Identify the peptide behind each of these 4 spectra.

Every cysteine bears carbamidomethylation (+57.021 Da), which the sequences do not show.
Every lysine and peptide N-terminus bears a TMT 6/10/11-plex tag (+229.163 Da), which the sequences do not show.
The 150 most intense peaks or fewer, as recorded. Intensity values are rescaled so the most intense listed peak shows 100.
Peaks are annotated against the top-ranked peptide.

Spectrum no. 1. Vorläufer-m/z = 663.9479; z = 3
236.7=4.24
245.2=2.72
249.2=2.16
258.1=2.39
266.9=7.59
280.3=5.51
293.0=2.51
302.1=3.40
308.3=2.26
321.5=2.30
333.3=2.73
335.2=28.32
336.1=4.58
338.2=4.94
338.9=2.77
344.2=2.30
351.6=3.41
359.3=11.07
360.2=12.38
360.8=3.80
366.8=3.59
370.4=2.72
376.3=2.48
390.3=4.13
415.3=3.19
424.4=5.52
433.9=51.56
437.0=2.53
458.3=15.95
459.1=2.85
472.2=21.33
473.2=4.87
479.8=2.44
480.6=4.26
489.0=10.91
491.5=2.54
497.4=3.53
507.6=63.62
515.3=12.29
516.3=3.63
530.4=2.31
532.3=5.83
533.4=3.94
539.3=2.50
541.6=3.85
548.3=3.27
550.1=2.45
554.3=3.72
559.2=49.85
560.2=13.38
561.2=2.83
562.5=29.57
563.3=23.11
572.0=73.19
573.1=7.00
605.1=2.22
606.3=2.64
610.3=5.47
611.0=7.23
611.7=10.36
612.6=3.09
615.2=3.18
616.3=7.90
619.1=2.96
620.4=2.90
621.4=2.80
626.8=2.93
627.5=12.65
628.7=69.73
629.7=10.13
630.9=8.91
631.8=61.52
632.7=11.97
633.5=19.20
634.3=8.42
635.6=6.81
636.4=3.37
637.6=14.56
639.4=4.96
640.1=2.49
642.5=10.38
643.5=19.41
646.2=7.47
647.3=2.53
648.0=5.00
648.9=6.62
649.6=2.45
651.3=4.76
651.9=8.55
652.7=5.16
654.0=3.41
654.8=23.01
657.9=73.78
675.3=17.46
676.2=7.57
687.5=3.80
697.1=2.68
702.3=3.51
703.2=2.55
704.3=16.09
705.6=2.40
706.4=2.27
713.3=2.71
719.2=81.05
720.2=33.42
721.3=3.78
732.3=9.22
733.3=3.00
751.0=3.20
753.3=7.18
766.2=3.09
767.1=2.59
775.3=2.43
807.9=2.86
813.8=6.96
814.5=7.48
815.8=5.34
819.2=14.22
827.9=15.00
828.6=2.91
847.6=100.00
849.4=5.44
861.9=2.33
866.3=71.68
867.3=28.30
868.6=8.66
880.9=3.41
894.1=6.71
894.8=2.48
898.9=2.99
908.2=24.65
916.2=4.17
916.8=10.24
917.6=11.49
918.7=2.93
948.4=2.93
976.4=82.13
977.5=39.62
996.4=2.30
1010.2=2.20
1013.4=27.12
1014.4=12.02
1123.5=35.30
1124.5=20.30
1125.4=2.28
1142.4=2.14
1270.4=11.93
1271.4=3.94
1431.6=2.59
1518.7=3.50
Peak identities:
335.2 y2 +CR
472.2 y3 +H
559.2 y4 +S
719.2 y5 +C
360.2 y5^2
866.3 y6 +F
433.9 y6^2
1013.4 y7 +F
507.6 y7^2
1142.4 y8 +E
572.0 y8^2
766.2 y12^2
815.8 y13^2 +V
359.3 b1 +E
458.3 b2 +V
515.3 b3 +G
675.3 b4 +C
732.3 b5 +G
847.6 b6 +D
976.4 b7 +E
489.0 b7^2
1123.5 b8 +F
562.5 b8^2
1270.4 b9 +F
827.9 b12^2 +CSH
908.2 b13^2 +C
702.3 y5-NH3
704.3 a5
459.1 b2+i
473.2 y3+i
516.3 b3+i
560.2 y4+i
676.2 b4+i
720.2 y5+i
733.3 b5+i
867.3 y6+i
977.5 b7+i
1014.4 y7+i
1124.5 b8+i
1271.4 b9+i
Candidate sequences:
1. EVGCGDEFFCSHCR via the M+1 peak | 0.99
Backbone bonds with an ion: 13 of 13 | Neutral mass: 1988.822 Da (M+1 peak) | Order not shown by the fragments: none

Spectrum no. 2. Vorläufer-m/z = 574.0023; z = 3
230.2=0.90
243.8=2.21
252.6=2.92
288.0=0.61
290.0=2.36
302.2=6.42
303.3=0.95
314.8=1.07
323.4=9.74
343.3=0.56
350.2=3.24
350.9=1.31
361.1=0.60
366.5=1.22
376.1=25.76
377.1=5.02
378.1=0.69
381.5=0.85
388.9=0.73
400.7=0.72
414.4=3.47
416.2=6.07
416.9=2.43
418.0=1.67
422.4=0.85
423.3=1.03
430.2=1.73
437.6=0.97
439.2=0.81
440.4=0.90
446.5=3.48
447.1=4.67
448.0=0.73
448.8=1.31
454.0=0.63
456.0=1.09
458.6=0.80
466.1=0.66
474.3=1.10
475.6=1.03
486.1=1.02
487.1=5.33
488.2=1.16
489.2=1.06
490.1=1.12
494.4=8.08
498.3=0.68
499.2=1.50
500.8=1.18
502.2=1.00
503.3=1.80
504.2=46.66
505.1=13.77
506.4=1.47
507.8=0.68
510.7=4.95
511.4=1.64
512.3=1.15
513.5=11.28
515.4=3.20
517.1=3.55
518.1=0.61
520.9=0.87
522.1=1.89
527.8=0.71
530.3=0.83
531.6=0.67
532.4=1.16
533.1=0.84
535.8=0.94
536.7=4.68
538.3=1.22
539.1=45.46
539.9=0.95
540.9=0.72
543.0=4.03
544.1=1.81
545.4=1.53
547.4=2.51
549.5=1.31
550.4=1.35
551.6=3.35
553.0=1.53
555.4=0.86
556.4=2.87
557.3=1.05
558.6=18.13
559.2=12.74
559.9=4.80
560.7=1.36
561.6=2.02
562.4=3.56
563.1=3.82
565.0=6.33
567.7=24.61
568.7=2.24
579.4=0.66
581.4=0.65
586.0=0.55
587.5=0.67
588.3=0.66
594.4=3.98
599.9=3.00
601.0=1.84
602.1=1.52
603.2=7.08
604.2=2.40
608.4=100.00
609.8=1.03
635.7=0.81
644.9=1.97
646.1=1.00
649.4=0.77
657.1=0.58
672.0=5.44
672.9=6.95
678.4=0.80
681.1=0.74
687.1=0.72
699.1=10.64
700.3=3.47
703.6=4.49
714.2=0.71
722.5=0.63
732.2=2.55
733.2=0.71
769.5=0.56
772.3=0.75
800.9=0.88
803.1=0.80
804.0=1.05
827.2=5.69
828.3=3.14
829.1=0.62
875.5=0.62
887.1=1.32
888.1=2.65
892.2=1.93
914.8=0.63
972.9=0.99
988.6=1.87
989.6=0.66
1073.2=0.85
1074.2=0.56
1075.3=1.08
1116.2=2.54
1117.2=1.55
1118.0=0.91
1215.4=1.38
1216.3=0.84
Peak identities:
376.1 y1 +K
504.2 y2 +Q
252.6 y2^2
603.2 y3 +V
302.2 y3^2
732.2 y4 +E
446.5 y5^2 +C
510.7 y6^2 +Q
699.1 b5
350.2 b5^2
494.4 b7^2 +QC
558.6 b8^2 +E
608.4 b9^2 +V
487.1 y2-NH3
567.7 precursor-H2O^3
377.1 y1+i
488.2 y2-NH3+i
505.1 y2+i
604.2 y3+i
700.3 b5+i
733.2 y4+i
Candidate sequences:
1. SILGVQCEVQK via the M+1 peak | 0.99
Backbone bonds with an ion: 6 of 10 | Neutral mass: 1718.985 Da (M+1 peak) | Order not shown by the fragments: S1-V5

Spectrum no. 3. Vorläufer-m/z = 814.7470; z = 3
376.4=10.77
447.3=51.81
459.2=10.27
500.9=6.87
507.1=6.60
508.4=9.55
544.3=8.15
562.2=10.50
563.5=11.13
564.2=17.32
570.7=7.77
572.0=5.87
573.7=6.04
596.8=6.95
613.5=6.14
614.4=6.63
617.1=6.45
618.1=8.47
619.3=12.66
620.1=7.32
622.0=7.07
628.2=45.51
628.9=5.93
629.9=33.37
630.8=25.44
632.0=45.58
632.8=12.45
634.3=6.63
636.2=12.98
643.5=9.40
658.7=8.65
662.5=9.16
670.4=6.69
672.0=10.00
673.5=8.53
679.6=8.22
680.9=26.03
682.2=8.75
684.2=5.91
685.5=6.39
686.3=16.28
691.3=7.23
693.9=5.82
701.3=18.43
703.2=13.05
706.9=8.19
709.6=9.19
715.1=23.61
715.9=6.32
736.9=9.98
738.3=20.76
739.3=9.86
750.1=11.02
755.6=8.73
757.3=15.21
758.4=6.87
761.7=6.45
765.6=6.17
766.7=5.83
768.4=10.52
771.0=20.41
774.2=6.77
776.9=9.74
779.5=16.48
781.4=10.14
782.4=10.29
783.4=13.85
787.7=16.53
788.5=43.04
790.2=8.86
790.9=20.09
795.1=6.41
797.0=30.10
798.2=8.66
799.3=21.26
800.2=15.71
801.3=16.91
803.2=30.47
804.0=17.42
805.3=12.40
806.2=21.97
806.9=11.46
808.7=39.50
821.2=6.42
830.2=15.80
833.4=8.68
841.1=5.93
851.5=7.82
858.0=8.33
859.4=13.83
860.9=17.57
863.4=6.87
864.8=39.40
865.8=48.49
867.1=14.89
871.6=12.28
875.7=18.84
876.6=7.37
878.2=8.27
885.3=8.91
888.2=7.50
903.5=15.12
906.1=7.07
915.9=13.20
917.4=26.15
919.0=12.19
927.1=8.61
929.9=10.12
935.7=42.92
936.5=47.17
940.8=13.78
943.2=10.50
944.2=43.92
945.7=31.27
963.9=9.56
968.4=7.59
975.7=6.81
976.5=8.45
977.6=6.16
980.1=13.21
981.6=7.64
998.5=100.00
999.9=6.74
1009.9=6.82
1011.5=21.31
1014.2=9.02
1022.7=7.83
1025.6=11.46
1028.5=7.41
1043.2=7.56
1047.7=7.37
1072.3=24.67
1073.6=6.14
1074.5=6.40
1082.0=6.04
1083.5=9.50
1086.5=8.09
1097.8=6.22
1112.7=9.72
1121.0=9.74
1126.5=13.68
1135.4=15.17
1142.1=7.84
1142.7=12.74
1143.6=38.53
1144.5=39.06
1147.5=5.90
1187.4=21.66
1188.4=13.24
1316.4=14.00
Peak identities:
447.3 y2 +AK
562.2 y3 +D
885.3 y6 +ATE(+21.98)
1126.5 y8 +LQ
628.2 y9^2 +E
806.9 y12^2 +LED
935.7 y14^2 +EE
459.2 b2 +TQ
701.3 b4 +LE
830.2 b5 +E
1072.3 b7 +LE
1187.4 b8 +D
1316.4 b9 +E
658.7 b9^2
779.5 b11^2 +LQ
865.8 b13^2 +AT
940.8 b14^2 +E(+21.98)
998.5 b15^2 +D
684.2 b4-NH3
808.7 precursor-H2O^3
1188.4 b8+i
Candidate sequences:
1. TQLEELEDELQATEDAK + a sodium ion in place of a proton (+21.982 Da) (site open) | 0.90
Neutral mass: 2441.219 Da

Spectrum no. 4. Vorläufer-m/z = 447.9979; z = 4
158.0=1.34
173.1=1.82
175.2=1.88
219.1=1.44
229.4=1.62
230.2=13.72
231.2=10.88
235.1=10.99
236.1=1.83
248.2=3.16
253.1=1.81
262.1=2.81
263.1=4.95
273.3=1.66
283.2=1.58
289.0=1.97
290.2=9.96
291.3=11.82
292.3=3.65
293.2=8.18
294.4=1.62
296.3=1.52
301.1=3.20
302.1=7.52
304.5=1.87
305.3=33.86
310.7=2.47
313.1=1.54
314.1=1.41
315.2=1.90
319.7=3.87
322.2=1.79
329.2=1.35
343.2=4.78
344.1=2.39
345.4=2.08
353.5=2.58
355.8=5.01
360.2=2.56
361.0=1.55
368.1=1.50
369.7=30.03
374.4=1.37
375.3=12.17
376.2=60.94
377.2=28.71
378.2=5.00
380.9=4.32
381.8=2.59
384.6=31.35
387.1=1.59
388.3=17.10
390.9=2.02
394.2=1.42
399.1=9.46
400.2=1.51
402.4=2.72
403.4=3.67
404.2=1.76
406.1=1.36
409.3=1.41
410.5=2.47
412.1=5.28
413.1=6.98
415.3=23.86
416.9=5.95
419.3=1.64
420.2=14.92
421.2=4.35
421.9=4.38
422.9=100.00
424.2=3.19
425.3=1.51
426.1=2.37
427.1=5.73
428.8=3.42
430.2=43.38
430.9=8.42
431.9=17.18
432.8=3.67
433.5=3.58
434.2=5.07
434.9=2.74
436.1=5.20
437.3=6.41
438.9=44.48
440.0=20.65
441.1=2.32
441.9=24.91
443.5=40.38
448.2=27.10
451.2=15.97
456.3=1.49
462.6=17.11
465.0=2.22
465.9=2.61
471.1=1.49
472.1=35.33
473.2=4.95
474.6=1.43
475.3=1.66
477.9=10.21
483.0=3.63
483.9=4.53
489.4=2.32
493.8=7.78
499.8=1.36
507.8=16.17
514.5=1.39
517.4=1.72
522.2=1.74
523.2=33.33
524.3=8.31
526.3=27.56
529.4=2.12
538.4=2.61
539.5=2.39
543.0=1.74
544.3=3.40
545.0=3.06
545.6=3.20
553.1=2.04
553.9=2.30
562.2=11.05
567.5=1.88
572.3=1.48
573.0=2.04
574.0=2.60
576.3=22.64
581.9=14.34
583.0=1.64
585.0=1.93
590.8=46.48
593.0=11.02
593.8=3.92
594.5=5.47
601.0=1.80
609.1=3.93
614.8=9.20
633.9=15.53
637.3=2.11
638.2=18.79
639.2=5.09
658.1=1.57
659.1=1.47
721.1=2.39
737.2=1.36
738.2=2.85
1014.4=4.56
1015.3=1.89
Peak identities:
376.2 y1 +K
523.2 y2 +F
638.2 y3 +N(+0.98)
526.3 y6^2 +YIH
590.8 y7^2 +E
343.2 b1 +L
472.1 b2 +E
609.1 b3 +H
305.3 b3^2
738.2 b4 +E
369.7 b4^2
451.2 b5^2 +Y
1014.4 b6 +I
507.8 b6^2
576.3 b7^2 +H
384.6 b7^3
633.9 b8^2 +N(+0.98)
422.9 b8^3
581.9 y7-H2O^2
388.3 y4^2 or y7-H2O^3
443.5 precursor-H2O^4
473.2 b2+i
524.3 y2+i
639.2 y3+i
1015.3 b6+i
Candidate sequences:
1. LEHEYIHN(+0.98)FK | 0.99
Backbone bonds with an ion: 9 of 9 | Neutral mass: 1787.962 Da | Order not shown by the fragments: none

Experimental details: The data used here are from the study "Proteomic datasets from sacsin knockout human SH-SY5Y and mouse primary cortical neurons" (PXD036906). Derived from Mus musculus. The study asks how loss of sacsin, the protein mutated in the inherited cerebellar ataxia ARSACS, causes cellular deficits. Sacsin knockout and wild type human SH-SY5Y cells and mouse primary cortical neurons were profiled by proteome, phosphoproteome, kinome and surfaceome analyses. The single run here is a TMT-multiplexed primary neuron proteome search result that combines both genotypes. For digestion, trypsin was used. Fragmentation type: CID. Low-resolution MS/MS; allow 0.5 m/z on fragment masses.